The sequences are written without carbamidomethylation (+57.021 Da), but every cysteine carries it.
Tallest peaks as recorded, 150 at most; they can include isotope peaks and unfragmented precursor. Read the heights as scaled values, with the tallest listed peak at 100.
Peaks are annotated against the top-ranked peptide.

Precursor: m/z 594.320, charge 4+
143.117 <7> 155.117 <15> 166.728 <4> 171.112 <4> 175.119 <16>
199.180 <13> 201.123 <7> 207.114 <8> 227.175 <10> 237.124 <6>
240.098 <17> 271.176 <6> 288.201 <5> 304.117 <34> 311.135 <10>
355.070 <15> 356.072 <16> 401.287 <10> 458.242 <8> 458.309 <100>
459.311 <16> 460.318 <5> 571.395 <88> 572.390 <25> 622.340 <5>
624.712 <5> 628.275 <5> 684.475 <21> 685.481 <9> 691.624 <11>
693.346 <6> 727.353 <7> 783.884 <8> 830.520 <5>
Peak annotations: y1 = 175.119 | y2 = 288.201 | y3 = 401.287 | y4 = 458.309 | y5 = 571.395 | y6 = 684.475 | y2-NH3 = 271.176 | internal LG-CO = 143.117 | internal LG = 171.112 | internal LI-CO = 199.180 | internal SL = 201.123 | internal LI = 227.175 | y4 13C = 459.311 | y4 13C2 = 460.318 | y6 13C = 685.481
Call: (ac)-EQAQQTHHEVLM(ox)SLILGLLR
Posterior probability: 0.90
Modified residues: acetylation on the N-terminus and oxidation on M12; Formula: C103H172N30O32S; Theoretical neutral mass: 2373.2475 Da; Explained intensity: 60%; Backbone bonds with an ion: 6 of 19; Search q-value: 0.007; Measured neutral mass: 2373.251 Da; Residues the ladder does not order: E1-L14

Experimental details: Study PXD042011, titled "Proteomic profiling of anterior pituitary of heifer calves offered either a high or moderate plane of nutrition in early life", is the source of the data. Organism of origin: Bos taurus. Conditions of this sample: material: anterior pituitary; treatment: high plane of nutrition; time: 21 weeks of age. Enzyme used for proteolysis: trypsin. Instrument = Q Exactive HF; fragmentation = HCD.